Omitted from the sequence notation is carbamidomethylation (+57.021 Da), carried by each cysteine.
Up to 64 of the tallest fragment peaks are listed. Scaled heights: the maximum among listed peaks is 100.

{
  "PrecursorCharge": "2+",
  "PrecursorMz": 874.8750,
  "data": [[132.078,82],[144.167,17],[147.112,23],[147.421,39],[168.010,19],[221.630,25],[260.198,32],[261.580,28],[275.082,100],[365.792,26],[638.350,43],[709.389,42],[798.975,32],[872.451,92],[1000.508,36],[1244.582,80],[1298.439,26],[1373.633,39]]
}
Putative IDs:
1) NCTEDEQYANTYLK, 99%
Mods: only the fixed ones | Elemental formula: C73H109N19O29S | Theoretical neutral mass: 1747.7359 Da | Explained intensity: 62% | Bond coverage: 9 of 13 | Organism: Trichoplusia ni | Observed mass: 1747.735 Da | Stretches of unproven order: N1-C2, D5-E6, N10-Y12
Fragment annotation: y1 = 147.112; y2 = 260.198; y5 = 638.350; y6 = 709.389; y7 = 872.451; y8 = 1000.508; y10 = 1244.582; y11 = 1373.633; b2 = 275.082

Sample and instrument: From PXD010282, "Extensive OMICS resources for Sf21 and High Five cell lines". Species in the dataset: Spodoptera frugiperda and Trichoplusia ni. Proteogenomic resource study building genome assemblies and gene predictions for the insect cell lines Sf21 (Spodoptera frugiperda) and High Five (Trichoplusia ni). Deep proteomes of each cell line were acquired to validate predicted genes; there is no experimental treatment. Recorded for this sample: strain: High Five; material: cells; extract: tryptic peptides, high pH reversed-phase prefractionated; method: MaxQuant Andromeda peak list, HCD FTMS. For digestion, trypsin was used. Fragment m/z values are singly charged equivalents where a charge could be assigned, and as recorded otherwise.